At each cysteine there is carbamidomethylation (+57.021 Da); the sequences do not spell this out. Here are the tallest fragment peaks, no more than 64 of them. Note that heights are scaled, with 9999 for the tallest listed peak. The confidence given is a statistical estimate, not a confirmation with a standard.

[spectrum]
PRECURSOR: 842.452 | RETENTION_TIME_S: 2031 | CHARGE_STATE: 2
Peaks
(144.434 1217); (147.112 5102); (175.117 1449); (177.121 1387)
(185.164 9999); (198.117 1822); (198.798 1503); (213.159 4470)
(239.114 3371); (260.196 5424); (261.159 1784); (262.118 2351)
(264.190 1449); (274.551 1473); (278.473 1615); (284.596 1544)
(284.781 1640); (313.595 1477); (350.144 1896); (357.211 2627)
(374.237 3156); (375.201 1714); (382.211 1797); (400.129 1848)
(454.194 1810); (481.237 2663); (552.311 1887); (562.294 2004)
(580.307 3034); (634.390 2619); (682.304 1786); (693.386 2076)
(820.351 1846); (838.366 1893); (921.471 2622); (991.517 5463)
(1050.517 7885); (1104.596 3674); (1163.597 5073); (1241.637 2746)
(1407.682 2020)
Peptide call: VIETHLNNELFNLK (confidence 99%)
Calculated monoisotopic mass: 1682.8992 Da | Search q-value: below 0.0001
Explained peaks: 147.112 y1, 260.196 y2, 374.237 y3, 634.390 y5, 991.517 y8, 1104.596 y9, 213.159 b2, 580.307 b5, 693.386 b6, 921.471 b8, 1050.517 b9, 1163.597 b10, 357.211 y3-NH3, 562.294 b5-H2O, 1407.682 b12-NH3, 185.164 a2, 552.311 a5, 239.114 TH internal, 261.159 LF internal, 262.118 FN internal, 375.201 LFN internal, 481.237 IETH internal

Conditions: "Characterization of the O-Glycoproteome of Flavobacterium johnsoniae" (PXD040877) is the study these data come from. The sample originates from Flavobacterium johnsoniae UW101. Sample conditions: strain: UW101; material: soluble fraction; extract: SDS-PAGE gel bands, trypsin digest. enzyme=trypsin. Analysis was carried out on Orbitrap Fusion Lumos.